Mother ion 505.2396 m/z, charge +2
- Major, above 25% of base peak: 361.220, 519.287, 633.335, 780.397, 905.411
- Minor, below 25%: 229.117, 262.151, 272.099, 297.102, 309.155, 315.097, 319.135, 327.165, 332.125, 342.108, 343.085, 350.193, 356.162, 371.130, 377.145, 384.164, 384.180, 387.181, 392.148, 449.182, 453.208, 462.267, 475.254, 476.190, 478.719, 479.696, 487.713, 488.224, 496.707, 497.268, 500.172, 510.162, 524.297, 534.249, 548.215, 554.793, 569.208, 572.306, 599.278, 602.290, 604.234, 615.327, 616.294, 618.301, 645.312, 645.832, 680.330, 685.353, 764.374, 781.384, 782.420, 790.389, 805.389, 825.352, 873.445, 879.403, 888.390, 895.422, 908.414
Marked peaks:
* 262.151 = y2
* 361.220 = y3
* 377.145 = b3
* 462.267 = y4
* 519.287 = y5
* 548.215 = b5
* 615.327 = y6-H2O
* 616.294 = y6-NH3
* 633.335 = y6
* 780.397 = y7
* 895.422 = y8
First choice: NDFNGTVSR
Estimated probability: 99%
Competing matches: none found
Monoisotopic mass: 1008.4625 Da; Share of listed intensity explained: 49%; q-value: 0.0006; Source protein: non-specific protein-tyrosine kinase (SAMN05444388_103350, A0A1M5L619); Organism: Flavobacterium johnsoniae; Observed mass: 1008.465 Da; Peptide ends: one end was not made by the enzyme; Residues the ladder does not order: S8-R9

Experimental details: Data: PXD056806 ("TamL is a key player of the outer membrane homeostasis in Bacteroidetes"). Origin (species): Flavobacterium johnsoniae. Recorded for this sample: medium: CYE medium. The peptides result from digestion with trypsin. Instrument: timsTOF Pro.